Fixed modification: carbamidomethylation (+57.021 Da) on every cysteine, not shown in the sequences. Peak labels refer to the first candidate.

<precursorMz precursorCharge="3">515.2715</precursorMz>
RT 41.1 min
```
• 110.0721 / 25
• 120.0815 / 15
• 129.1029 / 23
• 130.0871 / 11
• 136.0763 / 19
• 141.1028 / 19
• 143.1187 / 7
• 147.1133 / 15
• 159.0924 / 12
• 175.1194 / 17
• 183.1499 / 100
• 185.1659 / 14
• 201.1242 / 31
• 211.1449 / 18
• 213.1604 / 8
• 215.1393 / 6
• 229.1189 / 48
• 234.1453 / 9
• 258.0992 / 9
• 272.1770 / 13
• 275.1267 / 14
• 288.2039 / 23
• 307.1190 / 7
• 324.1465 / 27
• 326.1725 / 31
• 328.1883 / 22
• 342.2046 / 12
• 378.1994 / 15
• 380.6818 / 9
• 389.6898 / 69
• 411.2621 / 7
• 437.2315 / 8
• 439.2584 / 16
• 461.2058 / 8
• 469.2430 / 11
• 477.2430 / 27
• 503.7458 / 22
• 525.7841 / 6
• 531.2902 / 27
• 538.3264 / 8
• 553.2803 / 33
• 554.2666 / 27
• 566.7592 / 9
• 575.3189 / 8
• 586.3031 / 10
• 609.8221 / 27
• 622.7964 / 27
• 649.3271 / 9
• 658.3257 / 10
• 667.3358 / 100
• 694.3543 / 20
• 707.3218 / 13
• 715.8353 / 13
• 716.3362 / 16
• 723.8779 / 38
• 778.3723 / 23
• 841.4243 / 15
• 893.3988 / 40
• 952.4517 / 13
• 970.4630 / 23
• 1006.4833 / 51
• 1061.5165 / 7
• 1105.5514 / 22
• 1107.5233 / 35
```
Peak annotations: 147.1133 y1 +K | 234.1453 y2 +S | 378.1994 y4 +GS | 649.3271 y6 +RD | 778.3723 y7 +E | 389.6898 y7²⁺ | 893.3988 y8 +D | 1006.4833 y9 +I | 503.7458 y9²⁺ | 1105.5514 y10 +V | 553.2803 y10²⁺ | 609.8221 y11²⁺ +L | 667.3358 y12²⁺ +D | 723.8779 y13²⁺ +I | 211.1449 b2 +PI | 326.1725 b3 +D | 439.2584 b4 +L | 538.3264 b5 +V | 129.1029 y1-H2O | 130.0871 y1-NH3 | 380.6818 y7-H2O²⁺ | 658.3257 y12-H2O²⁺ | 183.1499 a2 | 411.2621 a4 | 185.1659 int(LV-CO) | 201.1242 int(ID-CO) | 213.1604 int(LV) | 229.1189 int(ID) | 328.1883 int(DLV) | 342.2046 int(IDL)
Match: PIDLVIDERDGSSK, probability 0.99
Chemical formula: C65H110N18O25
Calculated monoisotopic mass: 1542.7890 Da
Intensity explained: 61%
Backbone bonds with an ion: 11 of 13
Protein match: Homeobox protein Meis2 (MEIS2, O14770)
Observed mass: 1542.793 Da
Stretches of unproven order: R9-D10, G11-S12

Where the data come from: Source organism: Homo sapiens. MS/MS fragmentation: HCD.